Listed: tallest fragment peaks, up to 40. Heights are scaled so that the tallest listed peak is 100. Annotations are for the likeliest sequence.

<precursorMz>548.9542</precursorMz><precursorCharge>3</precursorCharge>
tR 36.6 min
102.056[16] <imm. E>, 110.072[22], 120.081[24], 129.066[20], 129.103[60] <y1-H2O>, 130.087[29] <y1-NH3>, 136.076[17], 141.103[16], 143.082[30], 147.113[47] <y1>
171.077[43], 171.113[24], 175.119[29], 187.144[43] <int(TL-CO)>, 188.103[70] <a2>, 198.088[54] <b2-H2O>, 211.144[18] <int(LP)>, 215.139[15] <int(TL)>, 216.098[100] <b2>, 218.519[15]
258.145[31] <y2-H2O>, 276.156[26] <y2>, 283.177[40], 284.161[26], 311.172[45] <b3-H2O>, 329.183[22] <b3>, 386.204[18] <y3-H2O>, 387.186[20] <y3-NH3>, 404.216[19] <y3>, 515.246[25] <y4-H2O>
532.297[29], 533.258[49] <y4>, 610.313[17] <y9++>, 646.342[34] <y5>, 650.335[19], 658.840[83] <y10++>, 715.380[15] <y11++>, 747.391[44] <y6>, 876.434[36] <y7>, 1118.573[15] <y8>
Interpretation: NTLPTK[+114.0429]ETIEQEK (0.99)
Modified residues: a diglycine remnant of ubiquitin on K6 | Elemental formula: C69H117N19O27 | Mass error: +2.5 ppm | Share of listed intensity explained: 73% | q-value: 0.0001 | From protein: Thymosin beta-10 (TMSB10, P63313) | Residues: 27-39

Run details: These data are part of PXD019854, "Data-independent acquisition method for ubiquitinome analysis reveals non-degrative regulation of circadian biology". The sample was taken from Homo sapiens. Peptides were generated by digestion with trypsin. Acquisition details: instrument Q Exactive, fragmentation HCD.